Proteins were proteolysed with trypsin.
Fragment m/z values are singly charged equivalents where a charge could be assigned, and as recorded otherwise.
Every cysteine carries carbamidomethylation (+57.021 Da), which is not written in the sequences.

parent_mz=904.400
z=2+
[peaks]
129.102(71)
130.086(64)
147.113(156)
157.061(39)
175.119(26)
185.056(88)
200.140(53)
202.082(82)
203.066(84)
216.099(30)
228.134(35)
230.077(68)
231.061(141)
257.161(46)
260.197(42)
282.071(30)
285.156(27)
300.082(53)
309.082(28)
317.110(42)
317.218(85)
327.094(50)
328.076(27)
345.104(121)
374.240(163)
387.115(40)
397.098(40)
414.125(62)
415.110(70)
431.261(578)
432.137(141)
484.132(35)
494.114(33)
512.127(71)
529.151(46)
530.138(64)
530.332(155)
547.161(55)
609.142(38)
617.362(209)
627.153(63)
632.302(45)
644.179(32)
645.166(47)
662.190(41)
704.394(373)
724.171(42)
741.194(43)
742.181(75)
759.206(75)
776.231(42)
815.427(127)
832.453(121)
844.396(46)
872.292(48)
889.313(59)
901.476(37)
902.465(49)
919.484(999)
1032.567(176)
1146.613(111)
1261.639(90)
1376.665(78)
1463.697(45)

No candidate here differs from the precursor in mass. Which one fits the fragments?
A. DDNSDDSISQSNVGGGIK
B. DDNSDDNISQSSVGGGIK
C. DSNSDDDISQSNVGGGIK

The answer is B.

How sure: high
Labelled peaks: 129.102 [y1-H2O] | 130.086 [y1-NH3] | 147.113 [y1] | 200.140 [int NI-CO] | 202.082 [int NS] | 203.066 [a2] | 216.099 [int SQ] | 228.134 [int NI] | 230.077 [int DN] | 231.061 [b2] | 260.197 [y2] | 285.156 [int GGGI] | 317.110 [a3] | 317.218 [y3] | 327.094 [b3-H2O] | 328.076 [b3-NH3] | 345.104 [b3] | 374.240 [y4] | 414.125 [b4-H2O] | 415.110 [b4-NH3] | 431.261 [y5] | 432.137 [b4] | 529.151 [b5-H2O] | 530.138 [b5-NH3] | 530.332 [y6] | 547.161 [b5] | 617.362 [y7] | 644.179 [b6-H2O] | 645.166 [b6-NH3] | 662.190 [b6] | 704.394 [y8] | 759.206 [b7-NH3] | 776.231 [b7] | 815.427 [y9-NH3] | 832.453 [y9] | 872.292 [b8-NH3] | 889.313 [b8] | 901.476 [y10-H2O] | 902.465 [y10-NH3] | 919.484 [y10] | 1032.567 [y11] | 1146.613 [y12] | 1261.639 [y13] | 1376.665 [y14] | 1463.697 [y15]